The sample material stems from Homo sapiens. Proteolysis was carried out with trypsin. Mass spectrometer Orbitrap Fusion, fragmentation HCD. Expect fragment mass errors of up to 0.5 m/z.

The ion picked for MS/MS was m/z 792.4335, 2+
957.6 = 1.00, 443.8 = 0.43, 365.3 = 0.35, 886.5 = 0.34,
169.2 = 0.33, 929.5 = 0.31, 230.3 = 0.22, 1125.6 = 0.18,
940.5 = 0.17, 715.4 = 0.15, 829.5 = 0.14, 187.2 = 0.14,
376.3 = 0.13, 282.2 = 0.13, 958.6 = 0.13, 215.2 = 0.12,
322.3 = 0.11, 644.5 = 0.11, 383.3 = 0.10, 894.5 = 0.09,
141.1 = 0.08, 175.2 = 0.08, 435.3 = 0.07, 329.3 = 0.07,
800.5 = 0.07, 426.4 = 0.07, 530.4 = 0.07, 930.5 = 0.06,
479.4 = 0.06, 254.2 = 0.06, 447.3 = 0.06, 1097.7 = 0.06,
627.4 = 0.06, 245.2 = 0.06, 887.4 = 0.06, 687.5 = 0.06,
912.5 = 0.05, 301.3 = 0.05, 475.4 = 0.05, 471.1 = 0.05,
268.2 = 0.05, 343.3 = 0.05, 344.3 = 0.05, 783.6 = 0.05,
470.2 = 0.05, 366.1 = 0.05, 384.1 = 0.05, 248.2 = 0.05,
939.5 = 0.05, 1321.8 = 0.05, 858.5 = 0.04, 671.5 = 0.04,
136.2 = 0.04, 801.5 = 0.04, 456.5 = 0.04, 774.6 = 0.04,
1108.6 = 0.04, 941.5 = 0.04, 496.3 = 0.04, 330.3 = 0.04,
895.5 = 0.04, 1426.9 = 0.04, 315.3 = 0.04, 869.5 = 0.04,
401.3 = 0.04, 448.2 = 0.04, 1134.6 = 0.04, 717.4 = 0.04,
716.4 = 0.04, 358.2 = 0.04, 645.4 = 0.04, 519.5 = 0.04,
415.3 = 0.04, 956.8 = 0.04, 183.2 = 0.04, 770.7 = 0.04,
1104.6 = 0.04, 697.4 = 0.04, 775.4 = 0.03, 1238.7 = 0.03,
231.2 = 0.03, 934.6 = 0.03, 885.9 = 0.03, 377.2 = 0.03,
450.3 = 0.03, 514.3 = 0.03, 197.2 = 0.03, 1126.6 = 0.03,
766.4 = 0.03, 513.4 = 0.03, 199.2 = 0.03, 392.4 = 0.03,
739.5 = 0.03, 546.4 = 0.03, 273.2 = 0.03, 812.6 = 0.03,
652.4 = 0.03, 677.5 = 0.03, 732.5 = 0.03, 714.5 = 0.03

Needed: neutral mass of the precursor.
Multiplying (m/z − 1.00728) by 2 gives a neutral mass of 1582.852 Da.

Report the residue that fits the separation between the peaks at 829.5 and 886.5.
Delta = 57.0; match: glycine (G) (residue mass 57.0).

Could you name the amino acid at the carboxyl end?
The residue is leucine or isoleucine (L/I).

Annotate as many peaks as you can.
245.2 is y2 +LL; 401.3 is b2 +(+229.16)-GN; 644.5 is b4 +EN; 715.4 is b5 +A; 829.5 is b6 +N; 886.5 is b7 +G; 957.6 is b8 +A; 1125.6 is b10 +PA; 1238.7 is b11 +I; 383.3 is b2-H2O; 697.4 is b5-H2O; 939.5 is b8-H2O; 1108.6 is b10-NH3; 1321.8 is b12-H2O; 687.5 is a5; 858.5 is a7; 929.5 is a8; 940.5 is b8-NH3 or y10; 645.4 is b4 M+1; 716.4 is b5 M+1; 887.4 is b7 M+1; 958.6 is b8 M+1; 1126.6 is b10 M+1

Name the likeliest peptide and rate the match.
(+229.16)-GNENANGAPAITLL
How sure: 0.99

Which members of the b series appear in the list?
b2, b4, b5, b6, b7, b8, b10 and b11.

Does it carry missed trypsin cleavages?
No site was missed.

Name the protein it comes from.
FACT complex subunit SPT16 (SUPT16H, Q9Y5B9), residues 93 to 106.